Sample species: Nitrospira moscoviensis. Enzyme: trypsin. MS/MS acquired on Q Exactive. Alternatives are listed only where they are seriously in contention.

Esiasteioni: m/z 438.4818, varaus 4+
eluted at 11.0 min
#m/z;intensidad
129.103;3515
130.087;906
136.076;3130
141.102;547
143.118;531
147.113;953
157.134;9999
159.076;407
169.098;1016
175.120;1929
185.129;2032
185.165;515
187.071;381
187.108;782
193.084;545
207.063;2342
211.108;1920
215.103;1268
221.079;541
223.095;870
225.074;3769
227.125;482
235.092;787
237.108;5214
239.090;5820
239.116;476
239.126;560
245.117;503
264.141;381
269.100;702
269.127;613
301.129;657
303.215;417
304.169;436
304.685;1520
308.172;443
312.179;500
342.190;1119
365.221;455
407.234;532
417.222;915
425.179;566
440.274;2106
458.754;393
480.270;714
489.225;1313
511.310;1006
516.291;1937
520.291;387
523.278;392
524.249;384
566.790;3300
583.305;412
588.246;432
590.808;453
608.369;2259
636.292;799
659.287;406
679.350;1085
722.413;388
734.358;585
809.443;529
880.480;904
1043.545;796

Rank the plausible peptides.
{"AIVDATHYASNPAHRK": "99%"}

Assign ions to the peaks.
129.103 = y1-H2O, 130.087 = y1-NH3, 136.076 = imm(Y), 147.113 = y1, 157.134 = a2, 185.129 = b2, 303.215 = y2, 304.685 = y5++, 425.179 = int. DATH, 440.274 = y3, 511.310 = y4, 590.808 = y10++, 608.369 = y5, 722.413 = y6, 734.358 = y13++, 809.443 = y7, 880.480 = y8, 1043.545 = y9

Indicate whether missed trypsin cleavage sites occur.
The enzyme failed to cut after R15, giving a count of 1.

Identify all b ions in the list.
b2.

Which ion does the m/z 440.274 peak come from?
The peak at m/z 440.274 is assigned to y3, which represents the last 3 residues (HRK), charge 1+.